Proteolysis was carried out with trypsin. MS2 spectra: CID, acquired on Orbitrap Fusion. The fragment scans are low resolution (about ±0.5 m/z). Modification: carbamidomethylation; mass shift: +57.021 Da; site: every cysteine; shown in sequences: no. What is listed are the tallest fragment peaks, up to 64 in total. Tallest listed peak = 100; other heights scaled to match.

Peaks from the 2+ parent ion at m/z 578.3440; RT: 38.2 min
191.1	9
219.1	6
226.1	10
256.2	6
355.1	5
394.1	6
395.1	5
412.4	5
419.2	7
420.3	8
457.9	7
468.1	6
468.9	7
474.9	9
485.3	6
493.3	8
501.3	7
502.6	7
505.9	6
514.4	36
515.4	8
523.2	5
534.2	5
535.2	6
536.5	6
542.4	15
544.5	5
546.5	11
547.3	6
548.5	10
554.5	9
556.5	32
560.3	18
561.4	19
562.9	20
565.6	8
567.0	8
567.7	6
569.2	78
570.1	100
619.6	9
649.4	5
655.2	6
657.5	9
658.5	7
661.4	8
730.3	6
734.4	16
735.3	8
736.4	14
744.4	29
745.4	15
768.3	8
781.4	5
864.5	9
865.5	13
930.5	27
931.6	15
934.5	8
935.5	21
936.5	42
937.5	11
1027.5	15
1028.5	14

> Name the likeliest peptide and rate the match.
{"KPWSGVLVNR": "firm"}

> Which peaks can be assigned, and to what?
226.1 [b2]; 412.4 [b3]; 501.3 [y4]; 514.4 [y9++]; 569.2 [prec-H2O++]; 657.5 [y6]; 744.4 [y7]; 745.4 [y7 isotope]; 768.3 [b7]; 930.5 [y8]; 931.6 [y8 isotope]; 1027.5 [y9]

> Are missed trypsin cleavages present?
No, none.